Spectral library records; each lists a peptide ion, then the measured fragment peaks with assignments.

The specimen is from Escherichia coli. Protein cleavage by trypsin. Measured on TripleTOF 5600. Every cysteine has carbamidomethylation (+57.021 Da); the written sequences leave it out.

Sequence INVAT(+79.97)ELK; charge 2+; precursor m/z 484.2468
(84.079,10.14),(86.095,53.61) [immonium L/I],
(129.105,10.14),(136.063,22.83),
(147.114,10.14) [y1],(183.114,32.96),
(201.125,12.68),(211.108,22.83) [b2-NH3],
(228.134,100.00) [b2],(260.193,20.29) [y2],
(282.183,10.85),(327.208,27.91) [b3],
(353.218,12.68),(371.229,12.68) [y3-H2O],
(426.747,10.14),(435.273,17.75),
(472.274,76.07) [y4-H3PO4],(475.745,17.85),
(477.937,10.14),(496.290,10.14),
(543.315,68.85) [y5-H3PO4],(543.337,25.37),
(570.256,17.75) [y4],(593.315,18.43),
(630.355,10.83),(641.278,17.75),
(641.303,55.81) [y5],(642.374,53.61) [y6-H3PO4],
(642.391,40.58),(642.417,17.75),
(739.387,22.83),(739.416,22.88),
(740.343,27.91),(740.363,59.42) [y6],
(740.385,61.57),(756.442,58.35),
(837.360,10.19) [y7-NH3],(837.402,15.22),
(854.404,81.54) [y7],(870.508,10.19)
Confidence: 99%

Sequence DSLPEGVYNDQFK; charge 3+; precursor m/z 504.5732
(86.096,25.59) [immonium L/I],(136.075,49.71) [immonium Y],
(199.107,20.65),(227.099,17.92),
(227.109,16.82),(263.120,100.00),
(284.120,41.31),(294.181,23.03) [y2],
(298.137,19.89) [b3-H2O],(355.202,24.32),
(358.135,17.00) [internal NDQ],(361.091,28.52),
(383.194,20.47) [internal PEGV],(405.225,16.64),
(455.716,89.60),(455.741,20.65),
(537.254,25.59),(537.274,30.88) [y4],
(581.247,21.78) [b6-H2O],(581.276,16.64),
(593.306,24.32),(599.260,43.87) [b6],
(634.291,16.64) [y5-NH3],(648.305,16.64),
(648.330,20.47),(651.296,63.09),
(651.327,81.54),(680.325,21.75) [b7-H2O],
(693.291,16.64),(698.352,26.29),
(781.370,16.64),(797.351,25.59) [y6-NH3],
(814.366,85.35),(814.378,95.95) [y6],
(814.391,85.35),(814.424,29.44),
(970.442,21.75),(970.466,16.64) [y8],
(1196.562,80.27) [y10],(1261.574,16.64)
Confidence: 99%